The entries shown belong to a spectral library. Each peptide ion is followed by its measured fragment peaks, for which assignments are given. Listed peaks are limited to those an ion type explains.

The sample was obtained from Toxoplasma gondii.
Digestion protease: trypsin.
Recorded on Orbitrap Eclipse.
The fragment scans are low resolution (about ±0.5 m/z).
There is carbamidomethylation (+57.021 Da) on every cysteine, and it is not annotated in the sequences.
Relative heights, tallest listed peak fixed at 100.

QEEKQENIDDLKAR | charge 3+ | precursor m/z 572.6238
175.2 28 y1+
230.1 10 a2+
240.2 13 b2-H2O+
241.2 16 b2-NH3+
246.1 13 y2+
258.1 10 b2+
374.3 15 y3+
434.9 13 b7-H2O++
473.1 12 y8++
487.3 19 y4+
498.3 10 b4-NH3+
567.0 100 precursor-H2O+++
602.5 24 y5+
603.4 10 y5+ M+1
717.5 64 y6+
718.5 21 y6+ M+1
830.5 14 y7+
Conf.: 99%

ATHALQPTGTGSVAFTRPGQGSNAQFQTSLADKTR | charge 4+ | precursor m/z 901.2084
120.1 10 immonium F
310.1 17 b3+
381.2 28 b4+
382.2 7 b4+ M+1
404.3 14 y3+
466.3 7 a5+
494.4 22 b5+
495.4 7 b5+ M+1
584.0 11 y10++
590.4 10 y5+
622.3 40 b6+
623.4 14 b6+ M+1
703.5 6 y6+
719.4 6 b7+
790.5 16 y7+
791.5 9 y7+ M+1
849.3 16 b17++
891.6 25 y8+
953.7 12 y18++
994.6 100 y29+++
1002.7 6 y9-NH3+
1019.7 20 y9+
1020.7 8 y9+ M+1
1031.6 51 y19++
1105.6 6 b12-NH3+
1154.8 6 b24++
1155.9 16 y21++
1166.7 15 y10+
1167.8 11 y10+ M+1
1191.5 25 y22++
1219.0 20 b25++
1313.1 14 y25++
1491.2 11 y29++
Conf.: 99%

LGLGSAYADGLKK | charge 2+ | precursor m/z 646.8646
129.1 59 y1-H2O+
136.1 97 immonium Y
143.1 33 a2+
147.1 73 y1+
171.0 57 b2+
256.1 61 a3+
477.1 45 y9++
631.5 59 y6+
637.7 90 precursor-H2O++
644.3 38 b7-H2O+
865.5 35 y8+
952.6 40 y9+
1009.6 100 y10+
1010.6 41 y10+ M+1
Conf.: 99%

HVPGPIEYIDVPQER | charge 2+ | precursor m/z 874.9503
209.1 99 a2+
237.1 80 b2+
529.3 23 y4+
601.4 17 b6+
628.4 52 y5+
629.4 19 y5+ M+1
708.7 22 y12++
743.4 22 y6+
757.4 100 y13++
1019.5 27 y8+
1121.8 46 b10+
1148.7 46 y9+
1149.6 13 y9+ M+1
1317.6 27 b12+
1512.9 77 y13+
1514.0 78 y13+ M+1
Conf.: 99%

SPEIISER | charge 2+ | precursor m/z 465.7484
86.1 25 immonium L/I
157.1 60 a2+
175.2 30 y1+
185.1 43 b2+
287.2 4 y2-NH3+
296.2 12 b3-H2O+
304.2 6 y2+
314.2 49 b3+
373.2 4 y3-H2O+
374.2 10 y3-NH3+
391.2 45 y3+
392.3 9 y3+ M+1
409.3 4 b4-H2O+
422.4 63 y7++
427.4 7 b4+
487.4 4 y4-NH3+
504.3 100 y4+
505.3 24 y4+ M+1
617.4 89 y5+
618.4 34 y5+ M+1
728.5 17 y6-H2O+
746.5 98 y6+
747.5 43 y6+ M+1
843.5 4 y7+
Conf.: 99%

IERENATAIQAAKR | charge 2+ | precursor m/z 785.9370
175.1 50 y1+
642.3 15 b5+
665.2 53 y12++
686.4 14 y6+
729.6 40 y13++
740.5 18 y7-NH3+
777.3 100 precursor-H2O++
1172.7 13 y11+
1396.9 22 b13+
Conf.: 99%